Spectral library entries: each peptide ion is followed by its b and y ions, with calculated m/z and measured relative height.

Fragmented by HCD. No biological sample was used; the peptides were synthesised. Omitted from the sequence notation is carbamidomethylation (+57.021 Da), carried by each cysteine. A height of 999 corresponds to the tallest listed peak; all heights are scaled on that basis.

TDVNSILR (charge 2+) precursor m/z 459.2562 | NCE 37
175.119 829 [y1+];
217.082 579 [b2+];
288.203 190 [y2+];
316.150 20 [b3+];
401.287 130 [y3+];
488.319 430 [y4+];
602.362 999 [y5+];
701.430 699 [y6+];
816.457 260 [y7+]

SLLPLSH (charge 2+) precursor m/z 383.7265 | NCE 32
156.077 739 [y1+];
201.123 819 [b2+];
227.126 230 [y4++];
243.109 999 [y2+];
283.668 30 [y5++];
356.193 200 [y3+];
411.260 60 [b4+];
453.246 779 [y4+];
566.330 260 [y5+]

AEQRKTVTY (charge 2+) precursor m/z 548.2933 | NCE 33
182.081 569 [y1+];
201.087 250 [b2+];
283.129 999 [y2+];
357.698 180 [b6++];
407.233 310 [b7++];
448.253 300 [y7++];
457.756 300 [b8++];
485.247 120 [b4+];
512.775 120 [y8++];
611.340 50 [y5+];
613.342 250 [b5+];
714.389 460 [b6+];
767.441 100 [y6+];
813.458 699 [b7+];
895.500 210 [y7+];
914.505 100 [b8+]

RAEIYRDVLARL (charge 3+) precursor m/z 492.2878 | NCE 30
132.102 999 [y1+];
228.146 58 [b2+];
288.203 70 [y2+];
357.188 604 [b3+];
359.240 453 [y3+];
395.222 441 [b6++];
452.735 999 [b7++];
470.272 720 [b4+];
472.324 662 [y4+];
502.270 279 [b8++];
503.296 267 [y8++];
558.812 581 [b9++];
559.838 674 [y9++];
571.393 453 [y5+];
594.330 604 [b10++];
624.359 244 [y10++];
633.336 209 [b5+];
659.878 395 [y11++];
672.381 244 [b11++];
686.420 453 [y6+]

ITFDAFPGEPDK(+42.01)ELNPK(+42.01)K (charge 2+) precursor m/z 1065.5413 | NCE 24
147.113 10 [y1+];
215.139 30 [b2+];
362.207 10 [b3+];
414.271 180 [y3+];
477.234 60 [b4+];
528.314 60 [y4+];
548.271 140 [b5+];
641.398 30 [y5+];
695.340 230 [b6+];
718.375 370 [y12++];
770.441 30 [y6+];
791.909 140 [y13++];
940.546 30 [y7+];
958.475 30 [y16++];
978.457 100 [b9+];
1055.573 10 [y8+];
1152.626 330 [y9+];
1281.668 20 [y10+];
1338.690 70 [y11+];
1435.743 999 [y12+];
1582.811 80 [y13+];
1653.848 20 [y14+];
1716.812 20 [b15+]